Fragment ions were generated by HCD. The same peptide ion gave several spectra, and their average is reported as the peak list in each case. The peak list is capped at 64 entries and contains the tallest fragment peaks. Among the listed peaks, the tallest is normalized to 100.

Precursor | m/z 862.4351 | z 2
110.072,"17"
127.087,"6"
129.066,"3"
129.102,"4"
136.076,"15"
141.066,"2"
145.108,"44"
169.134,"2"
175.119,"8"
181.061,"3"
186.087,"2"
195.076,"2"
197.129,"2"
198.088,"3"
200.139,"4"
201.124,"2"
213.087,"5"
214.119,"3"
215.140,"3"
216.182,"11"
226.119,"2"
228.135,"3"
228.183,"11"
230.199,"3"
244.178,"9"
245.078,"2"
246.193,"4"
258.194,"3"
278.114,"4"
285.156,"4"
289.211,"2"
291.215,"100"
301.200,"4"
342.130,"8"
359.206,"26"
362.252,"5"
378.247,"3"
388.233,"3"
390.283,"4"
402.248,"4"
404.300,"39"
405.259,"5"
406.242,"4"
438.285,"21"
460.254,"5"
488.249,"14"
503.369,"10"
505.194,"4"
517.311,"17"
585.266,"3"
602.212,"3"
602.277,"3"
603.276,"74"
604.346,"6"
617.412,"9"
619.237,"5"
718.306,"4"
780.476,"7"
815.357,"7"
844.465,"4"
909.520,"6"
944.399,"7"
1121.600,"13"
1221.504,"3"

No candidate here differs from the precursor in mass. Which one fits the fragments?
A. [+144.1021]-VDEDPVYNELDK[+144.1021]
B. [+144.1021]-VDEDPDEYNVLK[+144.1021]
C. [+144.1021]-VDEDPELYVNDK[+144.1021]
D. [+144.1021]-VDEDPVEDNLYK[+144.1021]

The answer is B. Matched fragment ions of the b and y series: 7 for A, 14 for B, 7 for C and 6 for D.

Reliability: 99%
Ion assignments: 291.215 -> y1, 404.300 -> y2, 503.369 -> y3, 617.412 -> y4, 780.476 -> y5, 909.520 -> y6, 1121.600 -> y8, 244.178 -> b1, 359.206 -> b2, 488.249 -> b3, 603.276 -> b4, 815.357 -> b6, 944.399 -> b7, 1221.504 -> b9, 585.266 -> b4-H2O, 216.182 -> a1, 460.254 -> a3, 213.087 -> internal DP, 214.119 -> internal NV, 245.078 -> internal DE, 278.114 -> internal YN, 342.130 -> internal EDP, 505.194 -> internal PDEY, 619.237 -> internal PDEYN, 718.306 -> internal PDEYNV, 136.076 -> imm. Y, 145.108 -> whole tag